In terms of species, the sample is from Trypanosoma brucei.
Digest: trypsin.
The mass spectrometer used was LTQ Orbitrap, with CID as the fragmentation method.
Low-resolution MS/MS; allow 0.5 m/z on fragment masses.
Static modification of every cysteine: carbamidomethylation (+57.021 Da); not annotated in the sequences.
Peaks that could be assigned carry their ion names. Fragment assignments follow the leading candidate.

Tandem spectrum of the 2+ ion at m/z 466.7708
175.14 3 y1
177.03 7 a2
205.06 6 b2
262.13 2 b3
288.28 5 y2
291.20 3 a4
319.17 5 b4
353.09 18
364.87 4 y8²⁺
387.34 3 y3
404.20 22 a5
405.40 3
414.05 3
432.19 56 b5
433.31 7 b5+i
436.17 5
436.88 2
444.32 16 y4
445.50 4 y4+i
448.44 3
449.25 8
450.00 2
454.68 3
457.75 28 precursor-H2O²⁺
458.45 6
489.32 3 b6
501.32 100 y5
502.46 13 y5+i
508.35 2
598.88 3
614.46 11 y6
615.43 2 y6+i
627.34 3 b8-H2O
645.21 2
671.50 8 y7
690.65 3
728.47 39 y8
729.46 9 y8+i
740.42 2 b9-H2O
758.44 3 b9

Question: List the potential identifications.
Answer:
* GFGGIGGVLR (99%)

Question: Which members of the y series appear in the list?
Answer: y1, y2, y3, y4, y5, y6, y7 and y8.

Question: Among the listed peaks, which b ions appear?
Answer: b2, b3, b4, b5, b6 and b9.

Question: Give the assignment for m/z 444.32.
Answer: At m/z 444.32 the ion is y4, which denotes the last 4 residues (GVLR), charge 1+.

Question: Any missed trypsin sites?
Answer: No.